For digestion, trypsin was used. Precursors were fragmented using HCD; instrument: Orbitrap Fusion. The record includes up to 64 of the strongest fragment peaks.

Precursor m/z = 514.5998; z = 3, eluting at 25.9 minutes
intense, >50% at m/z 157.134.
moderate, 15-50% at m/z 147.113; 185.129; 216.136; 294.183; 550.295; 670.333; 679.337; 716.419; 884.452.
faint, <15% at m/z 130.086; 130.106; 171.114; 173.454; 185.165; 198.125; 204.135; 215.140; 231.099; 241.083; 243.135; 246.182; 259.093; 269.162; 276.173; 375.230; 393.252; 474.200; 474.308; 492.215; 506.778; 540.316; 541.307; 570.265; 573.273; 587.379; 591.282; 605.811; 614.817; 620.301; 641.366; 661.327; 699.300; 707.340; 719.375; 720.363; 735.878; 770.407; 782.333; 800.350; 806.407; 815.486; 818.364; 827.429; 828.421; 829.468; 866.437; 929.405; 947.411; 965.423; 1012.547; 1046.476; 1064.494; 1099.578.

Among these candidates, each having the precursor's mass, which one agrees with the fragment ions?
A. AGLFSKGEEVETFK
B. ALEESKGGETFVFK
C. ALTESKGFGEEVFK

Answer B: ALEESKGGETFVFK. Match counts for b and y ions: 3 for A, 16 for B and 6 for C.

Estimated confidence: 0.99
Fragment assignments: 130.09: y1-NH3, 147.11: y1, 157.13: a2, 185.13: b2, 198.13: internal-SK-H2O, 215.14: internal-LE-CO, 216.14: internal-SK, 231.10: internal-ET, 241.08: internal-EE-H2O, 243.14: internal-LE, 259.09: internal-EE, 276.17: y2-H2O, 294.18: y2, 393.25: y3, 506.78: y9 2+, 540.32: y4, 550.30: y10 2+, 605.81: y11-H2O 2+, 614.82: y11 2+, 641.37: y5, 670.33: y12-H2O 2+, 679.34: y12 2+, 735.88: y13 2+, 770.41: y6, 827.43: y7, 866.44: y8-H2O, 884.45: y8, 1012.55: y9, 1099.58: y10